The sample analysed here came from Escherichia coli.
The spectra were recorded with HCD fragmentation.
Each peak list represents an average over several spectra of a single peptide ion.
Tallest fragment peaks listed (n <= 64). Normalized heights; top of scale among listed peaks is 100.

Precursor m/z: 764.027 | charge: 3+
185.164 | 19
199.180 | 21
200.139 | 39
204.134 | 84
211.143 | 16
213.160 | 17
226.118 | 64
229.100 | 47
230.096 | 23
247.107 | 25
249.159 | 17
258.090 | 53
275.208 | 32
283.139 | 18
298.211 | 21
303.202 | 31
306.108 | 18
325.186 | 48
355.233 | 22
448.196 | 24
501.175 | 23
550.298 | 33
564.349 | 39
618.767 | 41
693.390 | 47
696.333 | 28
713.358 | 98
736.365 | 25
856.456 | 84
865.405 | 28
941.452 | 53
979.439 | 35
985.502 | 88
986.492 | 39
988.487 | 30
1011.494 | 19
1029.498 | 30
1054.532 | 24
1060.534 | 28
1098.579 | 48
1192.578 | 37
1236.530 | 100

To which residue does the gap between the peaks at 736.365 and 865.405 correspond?
The observed gap, 129.040, agrees with the residue mass of glutamate (E), 129.043.

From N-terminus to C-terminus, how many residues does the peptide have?
20 residues long.

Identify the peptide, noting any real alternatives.
PLNPQYPMIPC(cam)NESC(cam)SVVGK - very strong, 99%

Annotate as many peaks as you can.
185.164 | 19 unknown
199.180 | 21 unknown
200.139 | 39 unknown
204.134 | 84 y2
211.143 | 16 b2
213.160 | 17 unknown
226.118 | 64 unknown
229.100 | 47 unknown
230.096 | 23 unknown
247.107 | 25 unknown
249.159 | 17 unknown
258.090 | 53 unknown
275.208 | 32 unknown
283.139 | 18 unknown
298.211 | 21 unknown
303.202 | 31 y3
306.108 | 18 unknown
325.186 | 48 b3
355.233 | 22 unknown
448.196 | 24 unknown
501.175 | 23 int PC(cam)NE
550.298 | 33 b5
564.349 | 39 unknown
618.767 | 41 y11^2
693.390 | 47 unknown
696.333 | 28 b6-NH3
713.358 | 98 b6
736.365 | 25 y7
856.456 | 84 unknown
865.405 | 28 y8
941.452 | 53 b8
979.439 | 35 y9
985.502 | 88 unknown
986.492 | 39 unknown
988.487 | 30 unknown
1011.494 | 19 unknown
1029.498 | 30 unknown
1054.532 | 24 b9
1060.534 | 28 unknown
1098.579 | 48 unknown
1192.578 | 37 unknown
1236.530 | 100 y11

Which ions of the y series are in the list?
y2, y3, y7, y8, y9 and y11.

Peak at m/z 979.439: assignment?
The peak at m/z 979.439 comes from y9, that is, the last 9 residues (NESCSVVGK), charge 1+.